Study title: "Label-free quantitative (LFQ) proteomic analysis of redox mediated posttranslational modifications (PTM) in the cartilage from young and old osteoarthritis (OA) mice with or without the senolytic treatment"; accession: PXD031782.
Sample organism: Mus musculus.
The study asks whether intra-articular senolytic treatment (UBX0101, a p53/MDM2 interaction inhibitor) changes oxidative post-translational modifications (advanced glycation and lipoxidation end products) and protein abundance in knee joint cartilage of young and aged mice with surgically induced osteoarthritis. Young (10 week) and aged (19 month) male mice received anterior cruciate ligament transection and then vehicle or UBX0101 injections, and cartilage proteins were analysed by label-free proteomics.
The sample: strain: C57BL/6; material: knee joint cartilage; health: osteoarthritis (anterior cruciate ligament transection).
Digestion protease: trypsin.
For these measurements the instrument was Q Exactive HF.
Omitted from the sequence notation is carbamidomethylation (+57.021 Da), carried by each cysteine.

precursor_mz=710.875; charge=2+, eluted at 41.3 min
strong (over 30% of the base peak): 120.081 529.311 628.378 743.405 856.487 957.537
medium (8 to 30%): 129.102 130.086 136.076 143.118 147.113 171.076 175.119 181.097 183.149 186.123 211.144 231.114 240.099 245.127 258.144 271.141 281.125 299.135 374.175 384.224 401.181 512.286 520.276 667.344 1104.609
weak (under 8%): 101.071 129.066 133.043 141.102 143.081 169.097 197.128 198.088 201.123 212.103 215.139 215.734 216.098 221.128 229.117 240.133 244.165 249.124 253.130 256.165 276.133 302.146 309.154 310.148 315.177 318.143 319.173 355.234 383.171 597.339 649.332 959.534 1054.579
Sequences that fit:
- AGSTFTIDVPISGR (99%)
Monoisotopic mass: 1419.7358 Da
Share of listed intensity explained: 63%
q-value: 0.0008
Protein match: Titin (Ttn, A2ASS6)
Position in protein: 30450-30463
Measured neutral mass: 1419.735 Da
Stretches of unproven order: A1-G2, P10-I11, S12-G13
Peak assignments:
y6 628.378
y9 957.537
y5 529.311
y7 743.405
imm(F) 120.081
y8 856.487
y10 1104.609
internal PI-CO 183.149
y1 175.119
b4-H2O 299.135
internal PI 211.144
internal ISG 258.144
y5-NH3 512.286
internal TF-H2O 231.114
a2 101.071
b2 129.066
internal ID 229.117
internal TF-CO 221.128
internal TF 249.124
internal TI 215.139
y3 319.173
b3-H2O 198.088
internal ISG-H2O 240.133
internal IS 201.123
internal VP 197.128
y3-NH3 302.146
b3 216.098